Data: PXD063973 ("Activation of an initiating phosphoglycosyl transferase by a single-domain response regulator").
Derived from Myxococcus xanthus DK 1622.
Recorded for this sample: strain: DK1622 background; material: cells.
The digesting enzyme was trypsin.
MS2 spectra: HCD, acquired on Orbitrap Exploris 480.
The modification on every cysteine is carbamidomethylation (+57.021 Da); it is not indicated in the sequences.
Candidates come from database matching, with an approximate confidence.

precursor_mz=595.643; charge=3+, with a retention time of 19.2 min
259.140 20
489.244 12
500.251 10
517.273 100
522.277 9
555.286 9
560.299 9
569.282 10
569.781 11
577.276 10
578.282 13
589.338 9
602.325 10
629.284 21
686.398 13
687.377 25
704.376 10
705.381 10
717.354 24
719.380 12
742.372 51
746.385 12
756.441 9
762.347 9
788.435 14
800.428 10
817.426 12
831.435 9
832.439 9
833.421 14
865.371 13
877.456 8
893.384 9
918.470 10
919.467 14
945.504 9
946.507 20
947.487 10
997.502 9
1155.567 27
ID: IRDDEIPSATGIPSSAR - 99%
Modified residues: none; Formula: C74H125N23O28; Share of listed intensity explained: 55%; Bond coverage: 8 of 16; Neutral mass: 1783.907 Da; Cleavage: one end was not made by the enzyme
Peak assignments: y5 at 517.273 | y5²⁺ at 259.140 | y7 +GI at 687.377 | y8 +T at 788.435 | y10 +SA at 946.507 | y11²⁺ +P at 522.277 | b4 at 500.251 | b5 +E at 629.284 | b6 +I at 742.372 | b9 +PSA at 997.502 | b11 +TG at 1155.567 | b11²⁺ at 578.282 | b11-H2O²⁺ at 569.282 | b11-NH3²⁺ at 569.781